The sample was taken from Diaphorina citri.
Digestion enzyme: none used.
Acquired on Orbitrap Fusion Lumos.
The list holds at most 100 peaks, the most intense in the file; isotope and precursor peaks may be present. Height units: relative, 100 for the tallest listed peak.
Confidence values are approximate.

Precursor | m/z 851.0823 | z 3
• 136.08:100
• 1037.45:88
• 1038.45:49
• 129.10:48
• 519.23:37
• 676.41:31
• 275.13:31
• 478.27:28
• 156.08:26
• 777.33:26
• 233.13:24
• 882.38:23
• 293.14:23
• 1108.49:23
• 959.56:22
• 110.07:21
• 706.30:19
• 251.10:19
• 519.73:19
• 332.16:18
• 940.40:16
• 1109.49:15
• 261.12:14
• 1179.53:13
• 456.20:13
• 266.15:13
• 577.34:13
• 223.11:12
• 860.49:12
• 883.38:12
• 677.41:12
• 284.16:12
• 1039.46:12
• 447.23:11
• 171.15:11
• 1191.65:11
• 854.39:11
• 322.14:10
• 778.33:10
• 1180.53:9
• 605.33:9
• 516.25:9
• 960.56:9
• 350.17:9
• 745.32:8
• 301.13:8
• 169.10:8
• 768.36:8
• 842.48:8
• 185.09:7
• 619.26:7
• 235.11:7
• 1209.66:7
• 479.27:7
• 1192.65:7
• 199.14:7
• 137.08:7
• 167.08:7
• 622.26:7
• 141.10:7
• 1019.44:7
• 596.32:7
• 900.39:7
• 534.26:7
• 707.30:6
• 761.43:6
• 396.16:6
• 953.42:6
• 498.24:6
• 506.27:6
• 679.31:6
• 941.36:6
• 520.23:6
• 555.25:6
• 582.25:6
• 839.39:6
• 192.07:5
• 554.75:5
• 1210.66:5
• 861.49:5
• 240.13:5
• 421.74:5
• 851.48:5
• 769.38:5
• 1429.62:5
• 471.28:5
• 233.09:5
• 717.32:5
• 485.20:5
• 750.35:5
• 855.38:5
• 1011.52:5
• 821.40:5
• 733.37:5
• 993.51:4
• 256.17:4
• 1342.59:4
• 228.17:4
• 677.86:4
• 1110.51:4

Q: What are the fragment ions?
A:
ion	m/z
y1 +H	156.08
y2 +H	293.14
y3 +Y	456.20
y4 +Y	619.26
y5 +S	706.30
y6 +A	777.33
y7 +Y	940.40
y8 +P	1037.45
y8 2+	519.23
y9 +A	1108.49
y9 2+	554.75
y10 +A	1179.53
y11 +Y	1342.59
y12 +S	1429.62
b2 +VV	199.14
b5 +KSY	577.34
b6 +V	676.41
b8 +PS	860.49
b9 +V	959.56
b11 +YS	1209.66
b11 2+	605.33
y2-H2O	275.13
y8-H2O	1019.44
b8-H2O	842.48
b8-H2O 2+	421.74
b9-H2O 2+	471.28
b11-H2O	1191.65
b11-H2O 2+	596.32
b12-H2O 2+	677.86
a2	171.15
internal AP-CO	141.10
internal PS-H2O	167.08
internal AP	169.10
internal PS	185.09
internal SY-CO	223.11
internal VK	228.17
internal SY-H2O	233.09
internal PY-CO	233.13
internal YA	235.11
internal AAP	240.13
internal SY	251.10
internal PY	261.12
internal VPS-H2O	266.15
internal VPS	284.16
internal YH	301.13
internal SYA	322.14
internal APY	332.16
internal SYV	350.17
internal SYVP	447.23
internal VKSY	478.27
internal YSYA	485.20
internal PSVYS	534.26
immonium H	110.07
immonium Y	136.08
immonium Y isotope	137.08
internal VKSY isotope	479.27
y8 2+ isotope	519.73
y8 2+ 2nd isotope	520.23
y9 2+ isotope	555.25
b6 isotope	677.41
y5 isotope	707.30
b8 isotope	861.49
b9 isotope	960.56
y8 isotope	1038.45
y8 2nd isotope	1039.46
y9 isotope	1109.49
y10 isotope	1180.53
b11-H2O isotope	1192.65
b11 isotope	1210.66

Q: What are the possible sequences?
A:
#1 VVKSYVPSVYSYAAPYASYYHH 0.99

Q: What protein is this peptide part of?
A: Cuticle protein 12.5-like (LOC103511709, A0A1S3D5E8), residues 134 to 155.

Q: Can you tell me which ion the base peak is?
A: The ion observed at m/z 136.08 is immonium Y. It represents the immonium ion of tyrosine.

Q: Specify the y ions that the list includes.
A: y1, y2, y3, y4, y5, y6, y7, y8, y9, y10, y11 and y12.